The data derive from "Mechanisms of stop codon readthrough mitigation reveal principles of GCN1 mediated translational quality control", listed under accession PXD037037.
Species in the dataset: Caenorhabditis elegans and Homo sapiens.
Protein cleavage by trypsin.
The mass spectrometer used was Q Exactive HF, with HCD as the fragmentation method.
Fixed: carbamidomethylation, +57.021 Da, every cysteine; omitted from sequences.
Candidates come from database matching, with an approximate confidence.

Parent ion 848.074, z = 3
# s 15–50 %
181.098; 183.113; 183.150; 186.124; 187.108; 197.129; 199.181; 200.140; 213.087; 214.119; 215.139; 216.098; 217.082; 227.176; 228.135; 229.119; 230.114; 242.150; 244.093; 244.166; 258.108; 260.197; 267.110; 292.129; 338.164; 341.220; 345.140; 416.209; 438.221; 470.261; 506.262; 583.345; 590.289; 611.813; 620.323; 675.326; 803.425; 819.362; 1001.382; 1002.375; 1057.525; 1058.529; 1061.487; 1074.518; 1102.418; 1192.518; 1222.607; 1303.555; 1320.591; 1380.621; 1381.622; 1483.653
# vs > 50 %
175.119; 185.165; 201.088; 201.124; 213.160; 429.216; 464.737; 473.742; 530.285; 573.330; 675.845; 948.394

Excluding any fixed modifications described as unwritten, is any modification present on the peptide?
No, there is none to report.

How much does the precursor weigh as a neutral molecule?
A neutral mass of 2541.200 Da follows from (m/z − 1.00728) × 3.

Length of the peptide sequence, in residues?
22 amino acid residues.

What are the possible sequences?
  HEVTAHVTALYQMLENDEQGTR: 99%

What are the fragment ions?
| m/z | ion |
|---|---|
| 175.12 | y1 |
| 267.11 | b2 |
| 338.16 | b6²⁺ |
| 429.22 | b8-H2O²⁺ |
| 438.22 | b8²⁺ |
| 464.74 | b9-H2O²⁺ |
| 473.74 | b9²⁺ |
| 530.29 | b10²⁺ |
| 590.29 | y5 |
| 611.81 | b11²⁺ |
| 675.33 | b6 |
| 675.85 | b12²⁺ |
| 819.36 | y7 |
| 948.39 | y8 |
| 1061.49 | y9 |
| 1192.52 | y10 |
| 1222.61 | b11 |
| 1303.56 | y11-NH3 |
| 1320.59 | y11 |
| 1483.65 | y12 |

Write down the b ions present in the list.
b2, b6, b8, b9, b10, b11 and b12.

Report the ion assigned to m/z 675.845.
m/z: 675.845 | Ion: b12²⁺ | Description: the first 12 residues (HEVTAHVTALYQ), charge 2+